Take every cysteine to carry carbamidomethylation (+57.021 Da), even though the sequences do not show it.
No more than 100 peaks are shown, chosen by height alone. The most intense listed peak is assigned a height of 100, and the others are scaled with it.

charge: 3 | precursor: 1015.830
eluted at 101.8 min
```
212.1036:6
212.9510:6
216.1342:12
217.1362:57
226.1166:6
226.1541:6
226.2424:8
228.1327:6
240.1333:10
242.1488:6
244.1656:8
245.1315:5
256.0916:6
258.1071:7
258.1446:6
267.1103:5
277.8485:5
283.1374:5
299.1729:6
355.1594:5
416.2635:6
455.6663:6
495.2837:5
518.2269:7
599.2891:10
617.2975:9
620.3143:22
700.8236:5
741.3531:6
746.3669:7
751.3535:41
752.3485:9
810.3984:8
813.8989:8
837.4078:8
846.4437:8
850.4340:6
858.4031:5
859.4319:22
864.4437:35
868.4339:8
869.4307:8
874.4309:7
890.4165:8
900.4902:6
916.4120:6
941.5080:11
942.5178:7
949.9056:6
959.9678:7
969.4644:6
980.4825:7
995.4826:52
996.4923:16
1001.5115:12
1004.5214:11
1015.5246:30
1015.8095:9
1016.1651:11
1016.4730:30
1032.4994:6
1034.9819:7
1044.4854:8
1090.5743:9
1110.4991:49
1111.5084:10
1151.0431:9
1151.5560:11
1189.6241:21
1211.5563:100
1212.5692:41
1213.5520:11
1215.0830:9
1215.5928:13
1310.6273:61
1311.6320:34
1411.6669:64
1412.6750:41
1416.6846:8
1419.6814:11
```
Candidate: MLDGTVKTIMVDDSKTVTDMLMTICAR (99%)
Elemental formula: C126H221N33O43S5 | Calculated monoisotopic mass: 3044.4725 Da | Matched intensity: 70% | Source protein: Talin-1 (TLN1, Q9Y490) | Protein positions: 92-118 | Neutral mass: 3044.468 Da | Residues whose order the peaks leave open: M1-L2, D3-T5, I9-M10, S14-K15, T23-R27
Assigned peaks:
mz,ion
1211.5563,y10
1411.6669,y12
1310.6273,y11
217.1362,a2
995.4826,y8
1110.4991,y9
1412.6750,y12 13C
751.3535,y6
1212.5692,y10 13C
864.4437,y7
1311.6320,y11 13C
620.3143,y5
859.4319,b16-H2O^2
1189.6241,b11
996.4923,y8 13C
1215.5928,y21^2 13C
216.1342,int(SK)
1419.6814,b13
941.5080,b9-H2O
1111.5084,y9 13C
240.1333,int(GTV-H2O)
599.2891,b6-H2O
1215.0830,y21^2
617.2975,b6
1090.5743,b10
1151.0431,y20^2
846.4437,b8
813.8989,y14^2
868.4339,b16^2
518.2269,b5
1034.9819,y18-H2O^2
942.5178,b9-H2O 13C
959.9678,b18-NH3^2
258.1446,int(GTV)
969.4644,y17-H2O^2
245.1315,b2

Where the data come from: The specimen is from Homo sapiens. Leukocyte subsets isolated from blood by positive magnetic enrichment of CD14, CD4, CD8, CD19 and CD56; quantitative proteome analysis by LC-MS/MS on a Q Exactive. Sample conditions: clinical group: rheumatoid arthritis; material: CD14+ monocytes; method: LC-MS/MS Q Exactive. Proteins were proteolysed with trypsin. Ions fragmented via HCD.